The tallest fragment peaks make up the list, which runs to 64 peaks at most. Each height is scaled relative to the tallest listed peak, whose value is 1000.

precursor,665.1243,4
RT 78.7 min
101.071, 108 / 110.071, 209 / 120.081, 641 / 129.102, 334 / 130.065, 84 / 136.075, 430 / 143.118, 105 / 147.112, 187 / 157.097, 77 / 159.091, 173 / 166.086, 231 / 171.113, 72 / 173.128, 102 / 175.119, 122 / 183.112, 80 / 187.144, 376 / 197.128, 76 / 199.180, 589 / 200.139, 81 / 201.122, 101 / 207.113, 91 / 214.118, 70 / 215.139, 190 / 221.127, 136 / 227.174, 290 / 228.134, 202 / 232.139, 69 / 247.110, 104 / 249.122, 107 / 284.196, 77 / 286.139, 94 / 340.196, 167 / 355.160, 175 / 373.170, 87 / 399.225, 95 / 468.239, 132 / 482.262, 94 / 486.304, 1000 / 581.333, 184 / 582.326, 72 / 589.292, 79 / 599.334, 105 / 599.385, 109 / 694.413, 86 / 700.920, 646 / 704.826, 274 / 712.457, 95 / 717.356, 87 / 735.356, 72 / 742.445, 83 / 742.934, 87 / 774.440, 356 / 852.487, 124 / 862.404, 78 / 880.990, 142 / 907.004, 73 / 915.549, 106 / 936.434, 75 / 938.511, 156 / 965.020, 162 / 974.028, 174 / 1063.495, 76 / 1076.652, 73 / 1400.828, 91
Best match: LLGDVTIANGGVM[Oxidation]PNIHNLLLPK[GG]K
Match confidence: 99%
Mods: oxidation on M13 and a diglycine remnant of ubiquitin on K23 | Chemical formula: C118H201N33O34S | Bond coverage: 13 of 23 | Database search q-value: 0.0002 | Measured neutral mass: 2656.468 Da | Stretches of unproven order: V5-T6, I7-N9, G11-V12, P14-I16, H17-L19, P22-K23
Assignments:
147.112 → y1
486.304 → y3
599.385 → y4
712.457 → y5
1076.652 → y8
1400.828 → y11
700.920 → y11++
774.440 → y12++
852.487 → y14++
880.990 → y15++
227.174 → b2
284.196 → b3
399.225 → b4
599.334 → b6
129.102 → y1-H2O
965.020 → y17-NH3++
581.333 → b6-H2O
694.413 → b7-H2O
199.180 → a2
143.118 → internal LG-CO
157.097 → internal GV
171.113 → internal LG
173.128 → internal VT-CO
183.112 → internal VT-H2O
187.144 → internal TI-CO
197.128 → internal TI-H2O
200.139 → internal NI-CO
201.122 → internal VT
214.118 → internal GGV
215.139 → internal TI
228.134 → internal NI
247.110 → internal VM[Oxidation]
286.139 → internal LGD
340.196 → internal PK[GG]
373.170 → internal GDVT
110.071 → immonium H

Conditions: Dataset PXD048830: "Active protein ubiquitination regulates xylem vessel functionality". The sample was taken from Arabidopsis thaliana. The sample: material: seedling; treatment: dexamethasone (DEX); dose: 10 uM; time: 6 h; medium: Murashige and Skoog medium; extract: ubiquitin remnant (K-ε-GG) peptide immunoprecipitation. Enzymatic digestion was performed using trypsin. Recorded with HCD fragmentation (instrument: Q Exactive Plus).